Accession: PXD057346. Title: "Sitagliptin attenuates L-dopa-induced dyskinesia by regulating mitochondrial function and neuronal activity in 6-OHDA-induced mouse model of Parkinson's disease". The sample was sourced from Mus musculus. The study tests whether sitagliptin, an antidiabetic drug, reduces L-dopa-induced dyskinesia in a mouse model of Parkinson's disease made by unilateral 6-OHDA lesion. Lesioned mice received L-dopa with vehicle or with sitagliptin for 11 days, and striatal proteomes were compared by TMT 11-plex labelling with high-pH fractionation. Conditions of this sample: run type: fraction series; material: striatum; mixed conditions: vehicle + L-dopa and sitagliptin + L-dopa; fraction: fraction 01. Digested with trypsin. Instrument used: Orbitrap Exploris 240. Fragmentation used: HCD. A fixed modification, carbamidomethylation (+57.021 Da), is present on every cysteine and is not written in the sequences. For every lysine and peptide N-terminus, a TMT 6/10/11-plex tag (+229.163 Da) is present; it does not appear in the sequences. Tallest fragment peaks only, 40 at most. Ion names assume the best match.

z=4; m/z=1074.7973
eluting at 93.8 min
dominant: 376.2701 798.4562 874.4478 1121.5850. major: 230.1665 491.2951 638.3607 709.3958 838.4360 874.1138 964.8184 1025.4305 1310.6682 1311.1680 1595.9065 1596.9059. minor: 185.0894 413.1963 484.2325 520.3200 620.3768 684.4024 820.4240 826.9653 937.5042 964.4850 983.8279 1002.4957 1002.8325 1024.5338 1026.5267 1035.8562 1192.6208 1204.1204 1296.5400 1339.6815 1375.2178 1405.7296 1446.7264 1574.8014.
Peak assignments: 376.2701 = y1, 491.2951 = y2, 638.3607 = y3, 709.3958 = y4, 838.4360 = y5, 937.5042 = y6, 1024.5338 = y7, 1121.5850 = y8, 1192.6208 = y9, 1405.7296 = y12, 520.3200 = b7^2, 620.3768 = b9^2, 684.4024 = b11^2, 1595.9065 = b13, 798.4562 = b13^2, 826.9653 = b14^2, 1204.1204 = b21^2, 1311.1680 = b23^2, 874.4478 = b23^3, 1339.6815 = b24^2, 964.4850 = b26^3, 1002.4957 = b28^3, 820.4240 = y5-H2O, 185.0894 = int PS, 413.1963 = int PSVE, 484.2325 = int PSVEA, 230.1665 = cleaved tag, 964.8184 = b26^3 isotope, 1002.8325 = b28^3 isotope, 1596.9059 = b13 isotope
Top hit: AVIRLEQLSAGLDGPPR[Deamidated]GCGEVN[Deamidated]GVNGGVAPSVEAFDK (toss-up) / AVIRLEQLSAGLDGPPR[Deamidated]GCGEVNGVN[Deamidated]GGVAPSVEAFDK (long shot) / AVIRLEQLSAGLDGPPRGCGEVN[Deamidated]GVN[Deamidated]GGVAPSVEAFDK (long shot)
From protein: Adenylyl cyclase-associated protein 2 (Cap2, Q9CYT6); Organism: Mus musculus; Measured neutral mass: 4295.160 Da